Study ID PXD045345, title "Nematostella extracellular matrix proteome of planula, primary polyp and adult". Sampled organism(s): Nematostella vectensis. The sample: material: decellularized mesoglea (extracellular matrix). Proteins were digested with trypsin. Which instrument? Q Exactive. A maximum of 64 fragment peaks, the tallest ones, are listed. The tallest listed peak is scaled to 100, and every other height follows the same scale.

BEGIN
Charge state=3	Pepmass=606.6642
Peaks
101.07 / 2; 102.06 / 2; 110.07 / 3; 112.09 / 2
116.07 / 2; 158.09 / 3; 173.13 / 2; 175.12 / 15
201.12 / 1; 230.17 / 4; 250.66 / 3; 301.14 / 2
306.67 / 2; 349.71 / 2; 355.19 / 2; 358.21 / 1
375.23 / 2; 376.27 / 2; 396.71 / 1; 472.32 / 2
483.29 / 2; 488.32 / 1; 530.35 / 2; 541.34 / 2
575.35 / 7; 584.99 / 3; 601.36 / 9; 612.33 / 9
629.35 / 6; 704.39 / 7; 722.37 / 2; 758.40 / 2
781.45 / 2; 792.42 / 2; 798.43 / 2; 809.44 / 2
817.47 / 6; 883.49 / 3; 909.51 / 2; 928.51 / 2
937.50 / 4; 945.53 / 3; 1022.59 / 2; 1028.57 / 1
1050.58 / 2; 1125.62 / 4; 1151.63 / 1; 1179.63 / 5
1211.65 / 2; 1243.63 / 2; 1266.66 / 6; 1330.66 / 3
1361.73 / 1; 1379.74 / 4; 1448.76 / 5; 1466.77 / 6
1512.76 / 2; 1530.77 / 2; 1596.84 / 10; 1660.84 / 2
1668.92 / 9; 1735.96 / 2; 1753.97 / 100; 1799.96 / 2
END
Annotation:
* 175.12 = y1
* 375.23 = y3
* 488.32 = y4
* 575.35 = y5
* 704.39 = y6
* 817.47 = y7
* 945.53 = y8
* 250.66 = b2++
* 629.35 = b3
* 1243.63 = b8
* 1330.66 = b9
* 722.37 = b10++
* 1530.77 = b11
* 158.09 = y1-NH3
* 358.21 = y3-NH3
* 928.51 = y8-NH3
* 1028.57 = y9-CH4SO
* 1125.62 = y10-CH4SO
* 483.29 = b2-NH3
* 612.33 = b3-NH3
* 306.67 = b3-NH3++
* 355.19 = b4-NH3++
* 809.44 = b5-CH4SO
* 937.50 = b6-CH4SO
* 1050.58 = b7-CH4SO
* 1179.63 = b8-CH4SO
* 1266.66 = b9-CH4SO
* 1379.74 = b10-CH4SO
* 1466.77 = b11-CH4SO
* 1512.76 = b11-H2O
* 472.32 = a2
* 601.36 = a3
* 101.07 = imm Q
* 102.06 = imm E
* 112.09 = imm R-NH3
* 230.17 = intact tag
Peptide candidates: {"[+229.1629]-NREPM[+15.9949]QLESLSIR": "99%"}
Theoretical neutral mass: 1816.9668 Da
Explained intensity: 44%
Bonds covered: 10 of 12
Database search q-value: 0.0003
Measured neutral mass: 1816.971 Da
Residues the ladder does not order: N1-R2, P4-M5